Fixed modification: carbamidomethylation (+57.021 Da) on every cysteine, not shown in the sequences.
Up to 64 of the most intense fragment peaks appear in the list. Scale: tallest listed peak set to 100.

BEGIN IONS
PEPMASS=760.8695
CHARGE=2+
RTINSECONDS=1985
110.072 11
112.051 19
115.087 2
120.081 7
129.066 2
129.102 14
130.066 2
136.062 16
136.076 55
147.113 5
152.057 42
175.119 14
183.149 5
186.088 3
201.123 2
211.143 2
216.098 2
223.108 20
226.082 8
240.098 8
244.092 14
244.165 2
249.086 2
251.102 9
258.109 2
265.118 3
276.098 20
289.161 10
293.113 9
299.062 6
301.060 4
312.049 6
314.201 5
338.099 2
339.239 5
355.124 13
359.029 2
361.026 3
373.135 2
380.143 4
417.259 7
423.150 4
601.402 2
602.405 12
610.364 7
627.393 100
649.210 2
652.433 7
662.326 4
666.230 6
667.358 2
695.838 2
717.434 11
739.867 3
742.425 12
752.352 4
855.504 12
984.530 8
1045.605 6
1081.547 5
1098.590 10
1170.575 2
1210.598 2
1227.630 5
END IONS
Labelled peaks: 175.119: y(1) +R, 289.161: y(2) +N, 417.259: y(3) +K, 627.393: y(5) +PL, 742.425: y(6) +D, 855.504: y(7) +L, 1098.590: y(9) +NE, 1227.630: y(10) +E, 423.150: b(3) +[Carbamyl]-SYE, 666.230: b(5) +NE, 610.364: y(5)-NH3, 1210.598: y(10)-NH3, 276.098: b(2)-H2O, 649.210: b(5)-NH3, 752.352: precursor-NH3²⁺, 183.149: int(PL-CO), 211.143: int(PL), 216.098: int(EN-CO), 226.082: int(EN-H2O), 244.092: int(EN), 265.118: int(YE-CO), 293.113: int(YE), 339.239: int(PLK), 355.124: int(ENE-H2O), 373.135: int(ENE), 136.076: imm. Y
Suggested sequence: [Carbamyl]-SYENELDPLKNR
Reliability: 99%
Also possible: -
Mods: carbamylation on the N-terminus; Elemental formula: C64H101N19O24; Theoretical neutral mass: 1519.7267 Da; Matched intensity: 56%; Bond coverage: 8 of 11; Protein's organism: Homo sapiens; Measured neutral mass: 1519.724 Da; Order taken from the database: S1-Y2, N4-E5, P8-L9

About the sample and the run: Organism: Homo sapiens. Sample conditions: material: lung tissue; clinical group: lung squamous cell carcinoma tumor; method: label-free LC-MS/MS, Q Exactive, basic reversed-phase fractionation; fraction: bRPLC fraction 05. Protease for the digest: trypsin. Which fragmentation method? HCD.